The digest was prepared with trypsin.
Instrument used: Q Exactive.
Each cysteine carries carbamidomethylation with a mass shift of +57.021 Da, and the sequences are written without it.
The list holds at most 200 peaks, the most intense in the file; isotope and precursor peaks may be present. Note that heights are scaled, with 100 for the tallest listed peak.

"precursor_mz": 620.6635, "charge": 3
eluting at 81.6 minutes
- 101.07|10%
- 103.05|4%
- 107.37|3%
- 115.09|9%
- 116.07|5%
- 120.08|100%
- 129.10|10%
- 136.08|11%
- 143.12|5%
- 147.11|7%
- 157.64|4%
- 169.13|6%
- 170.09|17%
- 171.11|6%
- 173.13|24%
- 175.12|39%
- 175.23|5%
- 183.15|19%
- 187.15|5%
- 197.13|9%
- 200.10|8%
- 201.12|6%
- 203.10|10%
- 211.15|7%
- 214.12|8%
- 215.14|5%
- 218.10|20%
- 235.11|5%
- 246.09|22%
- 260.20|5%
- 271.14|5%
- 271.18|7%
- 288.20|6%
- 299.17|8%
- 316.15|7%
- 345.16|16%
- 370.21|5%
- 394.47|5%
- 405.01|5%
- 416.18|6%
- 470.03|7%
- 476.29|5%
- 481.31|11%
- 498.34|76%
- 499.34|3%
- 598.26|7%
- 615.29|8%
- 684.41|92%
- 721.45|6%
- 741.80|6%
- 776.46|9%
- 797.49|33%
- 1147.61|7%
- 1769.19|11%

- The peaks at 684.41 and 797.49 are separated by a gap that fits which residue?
  Gap 113.08: leucine or isoleucine (L/I), residue mass 113.08.

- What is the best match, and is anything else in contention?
  1) NMVAQAVSDFLGEPIIR - confident, 99%

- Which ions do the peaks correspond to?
  Q immonium: 101.07
F immonium: 120.08
int. VA-28: 143.12
int. VA: 171.11
y1: 175.12
int. PI-28: 183.15
int. AQ: 200.10
int. PI: 211.15
a2: 218.10
b2: 246.09
int. AQA: 271.14
y2-17: 271.18
y2: 288.20
int. VAQ: 299.17
b3: 345.16
int. VAQA: 370.21
y4-17: 481.31
y4: 498.34
y4 isotope: 499.34
b6-17: 598.26
b6: 615.29
y6: 684.41
y7: 797.49

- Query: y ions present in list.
  y1, y2, y4, y6 and y7.

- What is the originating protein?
  Cyclic nucleotide-binding domain protein (FUT82_03975, A0A0B7GWG4, Treponema phagedenis), residues 357 to 373.

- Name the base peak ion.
  The peak at m/z 120.08 is the ion F immonium, which here means the immonium ion of phenylalanine.

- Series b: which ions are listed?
  b2, b3 and b6.